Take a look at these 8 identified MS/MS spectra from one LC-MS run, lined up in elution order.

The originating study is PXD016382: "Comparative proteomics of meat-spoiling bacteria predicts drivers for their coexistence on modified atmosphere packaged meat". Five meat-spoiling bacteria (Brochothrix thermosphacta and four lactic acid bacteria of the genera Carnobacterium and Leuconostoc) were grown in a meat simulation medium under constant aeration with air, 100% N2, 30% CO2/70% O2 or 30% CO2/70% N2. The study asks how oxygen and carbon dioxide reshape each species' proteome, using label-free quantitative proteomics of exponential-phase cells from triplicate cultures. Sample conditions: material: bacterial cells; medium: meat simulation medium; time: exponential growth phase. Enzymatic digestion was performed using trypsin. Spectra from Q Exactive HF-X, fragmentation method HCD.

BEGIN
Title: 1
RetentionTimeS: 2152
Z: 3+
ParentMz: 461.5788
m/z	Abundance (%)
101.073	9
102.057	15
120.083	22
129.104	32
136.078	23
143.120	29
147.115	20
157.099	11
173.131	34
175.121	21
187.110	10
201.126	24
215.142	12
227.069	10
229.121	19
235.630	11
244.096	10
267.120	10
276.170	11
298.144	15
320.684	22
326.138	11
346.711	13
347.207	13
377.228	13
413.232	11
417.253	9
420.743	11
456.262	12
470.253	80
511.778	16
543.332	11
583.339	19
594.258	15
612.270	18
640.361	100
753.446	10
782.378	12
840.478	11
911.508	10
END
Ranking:
#1 QDVEASIGIGHTR: 0.99
Bonds covered: 10 of 12 | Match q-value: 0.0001
Peak assignments:
m/z 101.073: a1
m/z 102.057: imm. E
m/z 173.131: int. SI-CO
m/z 175.121: y1
m/z 201.126: int. SI
m/z 227.069: b2-NH3
m/z 229.121: int. VE
m/z 235.630: y4 2+
m/z 244.096: b2
m/z 276.170: y2
m/z 320.684: y6 2+
m/z 326.138: b3-NH3
m/z 377.228: y7 2+
m/z 413.232: y3
m/z 420.743: y8 2+
m/z 456.262: y9 2+
m/z 470.253: y4
m/z 511.778: y10-H2O 2+
m/z 583.339: y5
m/z 612.270: b6-H2O
m/z 640.361: y6
m/z 753.446: y7
m/z 782.378: b8-H2O
m/z 840.478: y8

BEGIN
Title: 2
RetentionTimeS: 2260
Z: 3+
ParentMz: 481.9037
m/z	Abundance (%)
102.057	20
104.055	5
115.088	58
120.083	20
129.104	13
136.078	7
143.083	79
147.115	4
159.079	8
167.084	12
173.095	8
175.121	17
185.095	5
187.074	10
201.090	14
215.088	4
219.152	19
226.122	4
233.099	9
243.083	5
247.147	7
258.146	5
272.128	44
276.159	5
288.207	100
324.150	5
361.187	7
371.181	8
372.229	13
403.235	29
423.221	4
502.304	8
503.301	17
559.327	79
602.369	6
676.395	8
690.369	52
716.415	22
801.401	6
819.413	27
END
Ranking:
#1 VWHITDATEDEK: 0.90
Bonds covered: 3 of 11 | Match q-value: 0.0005
Peak assignments:
m/z 147.115: y1
m/z 258.146: y2-H2O
m/z 276.159: y2
m/z 423.221: b3

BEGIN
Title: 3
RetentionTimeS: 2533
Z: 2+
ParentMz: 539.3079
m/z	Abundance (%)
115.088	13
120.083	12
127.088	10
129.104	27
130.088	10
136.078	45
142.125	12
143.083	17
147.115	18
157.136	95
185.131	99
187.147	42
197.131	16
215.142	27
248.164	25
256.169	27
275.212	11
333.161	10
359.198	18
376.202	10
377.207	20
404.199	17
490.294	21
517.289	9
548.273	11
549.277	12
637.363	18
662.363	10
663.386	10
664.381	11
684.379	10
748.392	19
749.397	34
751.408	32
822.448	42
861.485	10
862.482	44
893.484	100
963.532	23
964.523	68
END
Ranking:
#1 IAAANFIETK: 0.99
Bonds covered: 9 of 9 | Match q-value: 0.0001
Peak assignments:
m/z 115.088: int. AA-CO
m/z 120.083: imm. F
m/z 129.104: y1-H2O
m/z 130.088: y1-NH3
m/z 143.083: int. AA
m/z 147.115: y1
m/z 157.136: a2
m/z 185.131: b2
m/z 248.164: y2
m/z 256.169: b3
m/z 333.161: int. ANF
m/z 359.198: y3-H2O
m/z 377.207: y3
m/z 404.199: int. AANF
m/z 490.294: y4
m/z 637.363: y5
m/z 684.379: b7-NH3
m/z 751.408: y6
m/z 822.448: y7
m/z 893.484: y8
m/z 964.523: y9

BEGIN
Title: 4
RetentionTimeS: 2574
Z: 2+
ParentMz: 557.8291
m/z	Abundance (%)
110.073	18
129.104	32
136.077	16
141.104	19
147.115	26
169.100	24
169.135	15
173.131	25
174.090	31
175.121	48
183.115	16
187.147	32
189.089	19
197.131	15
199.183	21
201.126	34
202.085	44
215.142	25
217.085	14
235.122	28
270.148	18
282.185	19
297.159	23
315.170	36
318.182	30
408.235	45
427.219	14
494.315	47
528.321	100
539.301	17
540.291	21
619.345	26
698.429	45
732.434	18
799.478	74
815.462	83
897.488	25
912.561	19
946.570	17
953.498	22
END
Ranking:
#1 NSLTGLPIGGGK as its M+1 isotope: 0.90
Bonds covered: 6 of 11
Peak assignments:
m/z 129.104: y1-H2O
m/z 147.115: y1
m/z 174.090: a2
m/z 202.085: b2
m/z 297.159: b3-H2O
m/z 315.170: b3
m/z 318.182: y4
m/z 528.321: y6
m/z 698.429: y8
m/z 799.478: y9
m/z 912.561: y10

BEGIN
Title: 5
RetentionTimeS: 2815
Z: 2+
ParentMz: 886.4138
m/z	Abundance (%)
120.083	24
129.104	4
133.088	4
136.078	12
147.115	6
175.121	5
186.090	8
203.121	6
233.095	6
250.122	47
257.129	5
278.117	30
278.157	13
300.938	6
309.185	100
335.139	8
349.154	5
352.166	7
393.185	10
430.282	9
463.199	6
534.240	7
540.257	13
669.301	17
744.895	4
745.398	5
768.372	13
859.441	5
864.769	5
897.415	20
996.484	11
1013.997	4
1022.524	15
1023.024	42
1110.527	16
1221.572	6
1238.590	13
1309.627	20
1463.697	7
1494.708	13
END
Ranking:
#1 NYGQAQNVEVEFDMK: 0.99
Bonds covered: 13 of 14 | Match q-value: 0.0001
Peak assignments:
m/z 120.083: imm. F
m/z 129.104: y1-H2O
m/z 136.078: imm. Y
m/z 147.115: y1
m/z 186.090: int. GQ
m/z 250.122: a2
m/z 257.129: int. GQA
m/z 278.117: b2
m/z 278.157: y2
m/z 335.139: b3
m/z 349.154: int. YGQ
m/z 393.185: y3
m/z 463.199: b4
m/z 534.240: b5
m/z 540.257: y4
m/z 669.301: y5
m/z 768.372: y6
m/z 897.415: y7
m/z 996.484: y8
m/z 1110.527: y9
m/z 1221.572: y10-NH3
m/z 1238.590: y10
m/z 1309.627: y11
m/z 1494.708: y13

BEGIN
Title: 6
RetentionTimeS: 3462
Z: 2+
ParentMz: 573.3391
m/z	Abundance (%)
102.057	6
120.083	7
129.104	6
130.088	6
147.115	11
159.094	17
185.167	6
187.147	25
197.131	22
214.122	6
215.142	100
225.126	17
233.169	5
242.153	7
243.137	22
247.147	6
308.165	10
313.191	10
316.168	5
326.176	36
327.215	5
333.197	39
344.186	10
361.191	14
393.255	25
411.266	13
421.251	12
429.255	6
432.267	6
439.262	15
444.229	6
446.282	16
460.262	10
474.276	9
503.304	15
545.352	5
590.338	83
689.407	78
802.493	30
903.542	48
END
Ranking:
#1 ELTLVSGLWK: 0.99
Bonds covered: 8 of 9 | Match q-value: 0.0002
Peak assignments:
m/z 102.057: a1
m/z 129.104: y1-H2O
m/z 130.088: y1-NH3
m/z 147.115: y1
m/z 159.094: imm. W
m/z 215.142: a2
m/z 225.126: b2-H2O
m/z 243.137: b2
m/z 316.168: y2-NH3
m/z 326.176: b3-H2O
m/z 333.197: y2
m/z 344.186: b3
m/z 429.255: y3-NH3
m/z 439.262: b4-H2O
m/z 444.229: int. SGLW
m/z 446.282: y3
m/z 503.304: y4
m/z 590.338: y5
m/z 689.407: y6
m/z 802.493: y7
m/z 903.542: y8

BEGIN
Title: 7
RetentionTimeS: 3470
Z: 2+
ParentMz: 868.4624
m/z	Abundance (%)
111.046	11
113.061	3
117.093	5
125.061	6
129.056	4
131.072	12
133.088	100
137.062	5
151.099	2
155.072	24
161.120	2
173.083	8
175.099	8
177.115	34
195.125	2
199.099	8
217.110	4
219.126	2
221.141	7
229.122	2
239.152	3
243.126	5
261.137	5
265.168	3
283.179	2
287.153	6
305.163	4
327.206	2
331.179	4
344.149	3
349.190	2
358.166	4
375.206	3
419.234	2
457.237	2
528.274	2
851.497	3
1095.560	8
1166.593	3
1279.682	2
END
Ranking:
#1 IDEVLAPFAQLNYDK: 0.90
Bonds covered: 5 of 14 | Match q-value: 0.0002
Peak assignments:
m/z 229.122: b2
m/z 358.166: b3
m/z 457.237: b4
m/z 1095.560: y9
m/z 1166.593: y10
m/z 1279.682: y11

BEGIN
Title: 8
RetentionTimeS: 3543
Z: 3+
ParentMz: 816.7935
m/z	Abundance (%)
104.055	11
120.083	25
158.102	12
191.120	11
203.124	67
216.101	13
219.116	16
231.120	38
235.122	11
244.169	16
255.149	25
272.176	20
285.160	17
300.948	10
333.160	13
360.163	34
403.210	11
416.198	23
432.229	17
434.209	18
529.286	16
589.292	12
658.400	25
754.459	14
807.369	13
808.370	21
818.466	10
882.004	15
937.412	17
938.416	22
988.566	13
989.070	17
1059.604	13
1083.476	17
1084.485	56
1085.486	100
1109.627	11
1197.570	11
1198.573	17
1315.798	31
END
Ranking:
#1 MVELNVYNGIPHLLTPVVTNPK: 0.90
Bonds covered: 7 of 21 | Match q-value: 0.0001
Peak assignments:
m/z 104.055: imm. M
m/z 203.124: a2
m/z 231.120: b2
m/z 244.169: y2
m/z 285.160: int. NGI
m/z 360.163: b3
m/z 658.400: y12 2+
m/z 754.459: y7
m/z 882.004: y16 2+
m/z 988.566: y18 2+
m/z 989.070: y18 2+ M+1
m/z 1109.627: y20 2+
m/z 1315.798: y12
Looks chimeric with: FANTIFESMWNNR, charge 2, m/z 815.39; its peaks: b2 219.116, b3 333.160, y3 403.210, b4 434.209, y4 589.292, y6 807.369, y8 1083.476